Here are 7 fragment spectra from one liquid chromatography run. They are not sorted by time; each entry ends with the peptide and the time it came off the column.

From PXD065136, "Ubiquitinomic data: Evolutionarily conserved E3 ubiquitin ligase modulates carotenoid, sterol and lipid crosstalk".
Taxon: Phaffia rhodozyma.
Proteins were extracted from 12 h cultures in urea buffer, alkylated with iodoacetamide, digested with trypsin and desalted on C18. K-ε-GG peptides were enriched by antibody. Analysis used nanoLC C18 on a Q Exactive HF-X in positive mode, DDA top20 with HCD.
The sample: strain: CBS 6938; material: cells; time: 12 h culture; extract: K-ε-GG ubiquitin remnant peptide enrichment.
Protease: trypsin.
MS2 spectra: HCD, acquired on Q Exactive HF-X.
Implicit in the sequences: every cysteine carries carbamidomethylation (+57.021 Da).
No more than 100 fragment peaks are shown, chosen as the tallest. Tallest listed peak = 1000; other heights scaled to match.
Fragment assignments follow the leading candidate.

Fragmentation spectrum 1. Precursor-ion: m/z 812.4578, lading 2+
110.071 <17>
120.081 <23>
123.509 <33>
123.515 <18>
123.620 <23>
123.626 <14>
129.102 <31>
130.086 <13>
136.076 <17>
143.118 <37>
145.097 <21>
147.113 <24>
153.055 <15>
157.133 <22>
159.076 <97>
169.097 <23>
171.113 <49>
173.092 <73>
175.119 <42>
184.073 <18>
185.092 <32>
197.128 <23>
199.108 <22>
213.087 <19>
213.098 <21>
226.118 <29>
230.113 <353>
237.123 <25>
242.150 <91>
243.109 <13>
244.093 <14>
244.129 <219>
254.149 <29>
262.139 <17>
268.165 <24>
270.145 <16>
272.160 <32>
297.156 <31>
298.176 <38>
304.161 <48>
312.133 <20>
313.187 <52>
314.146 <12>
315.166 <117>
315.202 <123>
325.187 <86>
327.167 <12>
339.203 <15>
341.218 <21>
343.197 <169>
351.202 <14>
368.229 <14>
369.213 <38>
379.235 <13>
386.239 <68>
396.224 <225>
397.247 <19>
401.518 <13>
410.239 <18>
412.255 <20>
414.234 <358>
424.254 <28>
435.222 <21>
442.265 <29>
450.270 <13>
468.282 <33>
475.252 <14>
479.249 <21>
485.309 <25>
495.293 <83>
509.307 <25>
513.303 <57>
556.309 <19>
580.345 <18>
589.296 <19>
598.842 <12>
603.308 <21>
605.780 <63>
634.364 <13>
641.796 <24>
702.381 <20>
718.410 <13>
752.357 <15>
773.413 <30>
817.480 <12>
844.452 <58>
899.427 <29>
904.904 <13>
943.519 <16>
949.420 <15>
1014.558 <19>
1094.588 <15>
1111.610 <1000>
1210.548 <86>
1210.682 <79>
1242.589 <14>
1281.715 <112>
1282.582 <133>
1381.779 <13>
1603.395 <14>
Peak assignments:
- internal AV-CO, 143.118
- a_2, 145.097
- internal PA, 169.097
- internal AV, 171.113
- b_2, 173.092
- y_1, 175.119
- internal VP, 197.128
- b_3-H2O, 226.118
- internal AAV, 242.150
- b_3, 244.129
- internal AVP, 268.165
- y_2, 304.161
- internal AAVA, 313.187
- a_4, 315.202
- b_4-H2O, 325.187
- internal AVPA, 339.203
- internal AVAV, 341.218
- b_4, 343.197
- a_5, 386.239
- b_5-H2O, 396.224
- internal PAVAA, 410.239
- b_5, 414.234
- a_6, 485.309
- b_6-H2O, 495.293
- internal PAVAAV, 509.307
- b_6, 513.303
- y_11(2+), 556.309
- y_5, 603.308
- y_6, 702.381
- y_7, 773.413
- y_8, 844.452
- y_9, 943.519
- y_10, 1014.558
- y_11-NH3, 1094.588
- y_11, 1111.610
- y_12, 1210.682
- y_13, 1281.715
Interpretation: TAAVAVPAVAAVAVEER, probability 99%
Eluted at 82.2 min

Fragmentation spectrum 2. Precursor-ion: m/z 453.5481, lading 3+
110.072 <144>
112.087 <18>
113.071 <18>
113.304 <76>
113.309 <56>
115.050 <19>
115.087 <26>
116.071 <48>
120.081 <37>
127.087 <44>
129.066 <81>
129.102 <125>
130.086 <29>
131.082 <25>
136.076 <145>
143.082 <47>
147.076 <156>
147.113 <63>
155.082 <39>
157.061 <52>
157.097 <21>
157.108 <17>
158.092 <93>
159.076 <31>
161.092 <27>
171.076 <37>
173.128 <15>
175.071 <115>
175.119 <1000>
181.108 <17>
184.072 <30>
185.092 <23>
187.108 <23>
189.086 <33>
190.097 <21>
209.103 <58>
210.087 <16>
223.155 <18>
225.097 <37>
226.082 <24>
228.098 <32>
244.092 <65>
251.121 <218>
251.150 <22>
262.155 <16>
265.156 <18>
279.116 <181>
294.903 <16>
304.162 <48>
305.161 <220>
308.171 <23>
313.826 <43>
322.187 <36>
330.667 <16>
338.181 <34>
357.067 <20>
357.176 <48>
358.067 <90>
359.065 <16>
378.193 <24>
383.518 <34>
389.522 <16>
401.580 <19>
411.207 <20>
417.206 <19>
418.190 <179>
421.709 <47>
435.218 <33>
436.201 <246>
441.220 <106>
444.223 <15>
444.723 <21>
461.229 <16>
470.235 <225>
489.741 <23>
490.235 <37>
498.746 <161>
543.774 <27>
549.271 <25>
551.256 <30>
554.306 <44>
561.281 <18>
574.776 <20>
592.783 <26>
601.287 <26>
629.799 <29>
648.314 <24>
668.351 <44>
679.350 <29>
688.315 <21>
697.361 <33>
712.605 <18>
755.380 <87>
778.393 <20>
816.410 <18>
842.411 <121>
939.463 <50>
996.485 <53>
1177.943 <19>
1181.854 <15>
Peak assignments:
- H immonium, 110.072
- R-NH3 immonium, 112.087
- internal GP-CO, 127.087
- internal TG-CO, 131.082
- a_2, 147.076
- internal GP, 155.082
- b_2-H2O, 157.061
- internal PS-CO, 157.097
- y_1-H2O, 157.108
- y_1-NH3, 158.092
- internal TG, 159.076
- internal ST-CO, 161.092
- internal ST-H2O, 171.076
- b_2, 175.071
- y_1, 175.119
- internal PS, 185.092
- internal ST, 189.086
- internal LH-CO, 223.155
- b_3-H2O, 244.092
- internal LH, 251.150
- y_2, 304.162
- y_6(2+), 378.193
- y_7(2+), 421.709
- y_3, 441.220
- y_8-H2O(2+), 461.229
- y_8(2+), 470.235
- y_9-H2O(2+), 489.741
- y_9-NH3(2+), 490.235
- y_9(2+), 498.746
- y_10(2+), 549.271
- y_4, 554.306
- y_11(2+), 592.783
- y_5, 668.351
- y_6, 755.380
- y_7, 842.411
- y_8, 939.463
- y_9, 996.485
Interpretation: SSSTGPSSNLHER, probability 99%
Eluted at 11.2 min

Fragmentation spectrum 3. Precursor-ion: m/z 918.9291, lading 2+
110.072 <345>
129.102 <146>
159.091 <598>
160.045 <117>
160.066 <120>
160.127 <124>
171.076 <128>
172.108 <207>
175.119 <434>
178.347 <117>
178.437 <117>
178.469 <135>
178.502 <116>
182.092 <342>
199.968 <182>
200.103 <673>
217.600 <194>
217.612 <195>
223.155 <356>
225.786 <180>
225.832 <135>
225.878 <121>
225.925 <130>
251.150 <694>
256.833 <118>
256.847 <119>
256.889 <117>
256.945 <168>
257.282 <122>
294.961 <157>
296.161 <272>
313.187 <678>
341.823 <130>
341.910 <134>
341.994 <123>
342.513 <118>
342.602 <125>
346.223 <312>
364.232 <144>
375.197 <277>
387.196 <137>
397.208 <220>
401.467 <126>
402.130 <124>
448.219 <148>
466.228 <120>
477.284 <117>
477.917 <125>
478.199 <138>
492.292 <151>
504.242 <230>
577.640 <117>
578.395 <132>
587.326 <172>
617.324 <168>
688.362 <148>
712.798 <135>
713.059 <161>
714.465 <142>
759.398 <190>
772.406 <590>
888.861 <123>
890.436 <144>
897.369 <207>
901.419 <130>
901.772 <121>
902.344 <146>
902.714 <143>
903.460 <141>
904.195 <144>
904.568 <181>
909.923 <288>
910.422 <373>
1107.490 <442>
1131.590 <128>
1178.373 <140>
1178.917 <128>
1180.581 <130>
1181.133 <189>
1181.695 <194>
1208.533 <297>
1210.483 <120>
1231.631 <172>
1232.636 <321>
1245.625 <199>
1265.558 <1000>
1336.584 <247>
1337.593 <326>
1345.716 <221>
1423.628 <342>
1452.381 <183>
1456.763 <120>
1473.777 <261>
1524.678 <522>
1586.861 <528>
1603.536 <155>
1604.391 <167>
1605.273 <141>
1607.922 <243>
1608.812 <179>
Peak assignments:
- a_2, 172.108
- y_1, 175.119
- b_2-H2O, 182.092
- b_2, 200.103
- b_3-NH3, 296.161
- b_3, 313.187
- y_3, 375.197
- b_4-NH3, 397.208
- y_4, 504.242
- y_5, 617.324
- y_6, 688.362
- y_7, 759.398
- y_8, 890.436
- precursor-H2O(2+), 909.923
- precursor-NH3(2+), 910.422
- y_10, 1107.490
- y_11, 1208.533
- y_12, 1265.558
- y_13, 1336.584
- y_13 isotope, 1337.593
- y_14, 1423.628
- y_15, 1524.678
Interpretation: QAITSAGTGCMAALEAER, probability 99%
Eluted at 69.2 min

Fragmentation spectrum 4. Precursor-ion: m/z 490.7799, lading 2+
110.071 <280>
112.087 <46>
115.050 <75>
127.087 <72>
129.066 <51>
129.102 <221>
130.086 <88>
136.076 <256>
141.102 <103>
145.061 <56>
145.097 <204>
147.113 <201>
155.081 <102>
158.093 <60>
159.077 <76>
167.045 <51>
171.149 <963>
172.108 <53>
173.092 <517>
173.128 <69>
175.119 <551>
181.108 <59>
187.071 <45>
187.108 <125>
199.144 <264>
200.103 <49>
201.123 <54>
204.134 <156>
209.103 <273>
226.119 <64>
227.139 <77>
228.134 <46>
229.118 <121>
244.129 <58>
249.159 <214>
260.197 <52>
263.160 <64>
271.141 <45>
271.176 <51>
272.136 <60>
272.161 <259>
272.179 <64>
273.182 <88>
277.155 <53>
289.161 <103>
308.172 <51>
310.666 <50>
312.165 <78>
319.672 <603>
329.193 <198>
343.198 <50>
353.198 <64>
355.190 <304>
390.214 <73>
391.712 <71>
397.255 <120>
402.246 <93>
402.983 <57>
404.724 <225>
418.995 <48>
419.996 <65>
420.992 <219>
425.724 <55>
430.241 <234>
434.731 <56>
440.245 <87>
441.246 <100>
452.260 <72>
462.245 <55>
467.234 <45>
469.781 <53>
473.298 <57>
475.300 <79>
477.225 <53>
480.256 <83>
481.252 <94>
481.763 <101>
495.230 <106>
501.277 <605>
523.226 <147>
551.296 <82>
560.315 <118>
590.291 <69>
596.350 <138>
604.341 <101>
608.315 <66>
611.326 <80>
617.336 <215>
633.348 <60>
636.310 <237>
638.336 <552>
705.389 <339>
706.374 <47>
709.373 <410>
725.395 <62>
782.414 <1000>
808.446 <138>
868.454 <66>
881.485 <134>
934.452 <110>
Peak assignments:
- H immonium, 110.071
- y_1-H2O, 129.102
- y_1-NH3, 130.086
- y_1, 147.113
- a_2, 171.149
- b_2, 199.144
- y_2, 260.197
- y_4(2+), 263.160
- y_7(2+), 391.712
- y_3, 397.255
- y_8(2+), 441.246
- y_5, 596.350
- y_6, 725.395
- y_7, 782.414
- y_8, 881.485
Interpretation: VVGEAQHIK, probability 99%
Eluted at 11.2 min

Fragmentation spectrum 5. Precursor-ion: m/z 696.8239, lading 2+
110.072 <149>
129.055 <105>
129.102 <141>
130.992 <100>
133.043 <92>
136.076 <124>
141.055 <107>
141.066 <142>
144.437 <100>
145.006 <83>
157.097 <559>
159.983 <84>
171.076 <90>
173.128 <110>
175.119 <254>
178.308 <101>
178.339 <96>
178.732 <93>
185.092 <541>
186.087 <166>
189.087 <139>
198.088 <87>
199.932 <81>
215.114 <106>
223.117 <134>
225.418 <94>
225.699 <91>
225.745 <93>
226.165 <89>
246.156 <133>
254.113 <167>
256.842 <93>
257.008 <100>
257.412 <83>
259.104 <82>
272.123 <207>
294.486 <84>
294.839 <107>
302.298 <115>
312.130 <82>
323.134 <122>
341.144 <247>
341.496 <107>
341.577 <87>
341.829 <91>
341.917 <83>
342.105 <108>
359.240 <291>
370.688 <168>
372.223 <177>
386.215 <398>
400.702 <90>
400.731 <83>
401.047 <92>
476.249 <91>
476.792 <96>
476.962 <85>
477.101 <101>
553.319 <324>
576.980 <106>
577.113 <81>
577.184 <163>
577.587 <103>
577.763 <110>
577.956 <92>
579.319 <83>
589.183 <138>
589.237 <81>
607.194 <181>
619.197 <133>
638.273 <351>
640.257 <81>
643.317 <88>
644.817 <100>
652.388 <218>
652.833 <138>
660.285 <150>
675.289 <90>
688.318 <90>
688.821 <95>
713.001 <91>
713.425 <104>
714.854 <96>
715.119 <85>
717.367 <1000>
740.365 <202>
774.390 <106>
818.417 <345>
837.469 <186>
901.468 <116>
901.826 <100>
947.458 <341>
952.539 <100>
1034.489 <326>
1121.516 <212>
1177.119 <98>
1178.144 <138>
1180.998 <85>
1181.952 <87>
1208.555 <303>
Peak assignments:
- a_2, 157.097
- y_1, 175.119
- b_2, 185.092
- b_3-H2O, 254.113
- b_3, 272.123
- b_4-H2O, 341.144
- y_3, 386.215
- y_7-H2O(2+), 400.702
- y_6, 717.367
- y_7, 818.417
- y_8, 947.458
- y_9, 1034.489
- y_10, 1121.516
- y_11, 1208.555
Interpretation: SPSSSETPSFPNR, probability 99%
Eluted at 37.8 min

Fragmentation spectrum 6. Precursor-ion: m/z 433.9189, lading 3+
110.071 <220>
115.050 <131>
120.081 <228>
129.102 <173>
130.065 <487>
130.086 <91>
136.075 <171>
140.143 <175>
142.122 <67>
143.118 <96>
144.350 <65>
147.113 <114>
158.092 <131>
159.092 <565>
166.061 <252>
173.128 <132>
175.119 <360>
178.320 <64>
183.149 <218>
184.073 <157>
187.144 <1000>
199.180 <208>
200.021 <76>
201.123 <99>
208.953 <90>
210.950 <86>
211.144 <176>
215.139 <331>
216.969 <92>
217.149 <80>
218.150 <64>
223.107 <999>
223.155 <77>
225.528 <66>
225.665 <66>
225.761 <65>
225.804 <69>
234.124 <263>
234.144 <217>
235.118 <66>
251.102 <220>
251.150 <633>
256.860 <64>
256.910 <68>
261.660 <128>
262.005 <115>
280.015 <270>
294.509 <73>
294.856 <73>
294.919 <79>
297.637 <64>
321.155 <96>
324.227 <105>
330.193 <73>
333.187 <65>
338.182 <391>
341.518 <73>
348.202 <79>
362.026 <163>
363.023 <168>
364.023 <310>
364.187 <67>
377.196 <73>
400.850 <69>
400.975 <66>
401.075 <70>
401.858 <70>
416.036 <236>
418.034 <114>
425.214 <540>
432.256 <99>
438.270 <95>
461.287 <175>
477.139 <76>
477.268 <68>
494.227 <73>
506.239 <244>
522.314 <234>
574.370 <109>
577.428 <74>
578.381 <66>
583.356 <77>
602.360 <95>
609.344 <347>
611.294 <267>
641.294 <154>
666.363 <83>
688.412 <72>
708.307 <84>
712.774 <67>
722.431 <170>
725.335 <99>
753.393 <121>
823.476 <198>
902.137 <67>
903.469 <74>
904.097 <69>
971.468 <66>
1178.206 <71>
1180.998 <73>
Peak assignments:
- H immonium, 110.071
- Y immonium, 136.075
- y_1-NH3, 158.092
- y_1, 175.119
- a_2, 223.107
- b_2, 251.102
- y_4(2+), 261.660
- b_3, 364.187
- b_4, 477.268
- y_4, 522.314
- y_5, 609.344
- y_6, 722.431
- y_7, 823.476
Interpretation: SYILTLSPHLR, probability 99%
Probable co-eluting peptide: IHPILNWSYR, charge 3, m/z 433.57; its peaks: b_2 251.150, y_2 338.182, b_3 348.202, y_3 425.214, b_4 461.287, b_5 574.370, y_4 611.294, b_6 688.412, y_5 725.335
Eluted at 75.0 min

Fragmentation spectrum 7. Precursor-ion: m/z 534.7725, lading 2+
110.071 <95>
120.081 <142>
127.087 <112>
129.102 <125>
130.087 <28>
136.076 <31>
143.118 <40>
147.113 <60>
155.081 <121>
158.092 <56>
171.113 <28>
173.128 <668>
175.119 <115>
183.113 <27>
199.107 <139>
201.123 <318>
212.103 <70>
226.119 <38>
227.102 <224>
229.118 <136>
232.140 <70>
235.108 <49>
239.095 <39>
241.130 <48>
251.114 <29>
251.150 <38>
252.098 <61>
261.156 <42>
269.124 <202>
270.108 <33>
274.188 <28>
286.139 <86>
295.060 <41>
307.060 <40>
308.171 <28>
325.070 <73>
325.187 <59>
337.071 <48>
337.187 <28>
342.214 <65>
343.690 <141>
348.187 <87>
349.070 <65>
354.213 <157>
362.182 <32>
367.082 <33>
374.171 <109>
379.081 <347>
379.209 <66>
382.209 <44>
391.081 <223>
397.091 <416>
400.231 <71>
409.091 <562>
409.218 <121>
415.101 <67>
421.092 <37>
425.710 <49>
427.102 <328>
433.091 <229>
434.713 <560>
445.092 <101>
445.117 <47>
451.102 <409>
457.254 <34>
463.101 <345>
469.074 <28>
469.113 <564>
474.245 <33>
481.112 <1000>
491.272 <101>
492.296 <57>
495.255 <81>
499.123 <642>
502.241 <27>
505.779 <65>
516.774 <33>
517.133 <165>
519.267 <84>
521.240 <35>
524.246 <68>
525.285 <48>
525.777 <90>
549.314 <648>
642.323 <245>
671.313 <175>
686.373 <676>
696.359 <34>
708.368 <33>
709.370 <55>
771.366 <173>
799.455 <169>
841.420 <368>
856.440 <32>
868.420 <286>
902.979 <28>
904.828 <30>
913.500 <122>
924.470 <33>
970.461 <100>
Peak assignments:
- F immonium, 120.081
- y_1-H2O, 129.102
- y_1-NH3, 130.087
- y_1, 147.113
- a_2, 173.128
- b_2-H2O, 183.113
- b_2, 201.123
- y_2, 261.156
- y_3, 348.187
- y_7-H2O(2+), 425.710
- y_7(2+), 434.713
- y_4, 495.255
- y_5, 642.323
- y_6, 771.366
- y_7, 868.420
Interpretation: SIPEFFSNK, probability 99%
Probable co-eluting peptide: VEGLFDYAR, charge 2, m/z 535.27; its peaks: y_1 175.119, b_2 229.118, b_3 286.139, y_3 409.218, y_4 524.246, y_5 671.313, y_7 841.420, y_8 970.461
Eluted at 72.3 min